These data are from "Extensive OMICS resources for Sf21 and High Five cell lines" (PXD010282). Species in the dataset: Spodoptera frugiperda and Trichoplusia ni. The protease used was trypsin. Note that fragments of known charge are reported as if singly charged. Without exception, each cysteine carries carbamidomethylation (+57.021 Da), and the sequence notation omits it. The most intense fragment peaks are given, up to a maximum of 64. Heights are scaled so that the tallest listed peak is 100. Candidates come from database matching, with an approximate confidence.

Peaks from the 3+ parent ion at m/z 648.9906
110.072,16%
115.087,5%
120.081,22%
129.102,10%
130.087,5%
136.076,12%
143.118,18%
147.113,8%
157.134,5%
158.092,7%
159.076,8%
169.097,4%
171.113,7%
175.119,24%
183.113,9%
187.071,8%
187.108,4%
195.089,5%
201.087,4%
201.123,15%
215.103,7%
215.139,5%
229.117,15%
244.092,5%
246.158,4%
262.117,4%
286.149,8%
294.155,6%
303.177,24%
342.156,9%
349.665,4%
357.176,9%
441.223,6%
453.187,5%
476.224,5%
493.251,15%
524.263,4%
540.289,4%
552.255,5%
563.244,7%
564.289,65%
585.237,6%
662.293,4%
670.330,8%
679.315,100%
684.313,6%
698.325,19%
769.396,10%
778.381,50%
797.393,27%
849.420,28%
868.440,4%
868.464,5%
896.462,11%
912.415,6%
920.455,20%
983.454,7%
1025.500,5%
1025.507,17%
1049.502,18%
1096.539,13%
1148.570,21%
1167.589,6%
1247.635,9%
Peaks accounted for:
175.119	y1
246.158	y2
303.177	y3
493.251	y4
564.289	y5
679.315	y6
778.381	y7
849.420	y8
920.455	y9
1049.502	y10
1148.570	y11
1247.635	y12
229.117	b2
357.176	b3
698.325	b6
349.665	b6²⁺
797.393	b7
896.462	b8
1025.507	b9
1096.539	b10
1167.589	b11
158.092	y1-NH3
286.149	y3-NH3
476.224	y4-NH3
662.293	y6-NH3
201.123	a2
670.330	a6
769.396	a7
868.464	a8
143.118	internal AV-CO
159.076	internal DA-CO
171.113	internal AV
187.071	internal DA
187.108	internal VD-CO
195.089	internal GH
201.087	internal EA
215.103	internal VD
244.092	internal DQ
262.117	internal AW[Trp->Kynurenin]
294.155	internal GHV
342.156	internal FGH
441.223	internal FGHV
110.072	Imm-H
120.081	Imm-F
Likeliest peptide: LDQFGHVVEAAVDAW[Trp->Kynurenin]GAR (0.90)
Modifications: oxidation to kynurenine on W15 | Chemical formula: C86H129N25O27 | Intensity explained: 85% | Backbone bonds with an ion: 14 of 17 | Measured neutral mass: 1943.950 Da | Order not shown by the fragments: L1-D2, F4-H6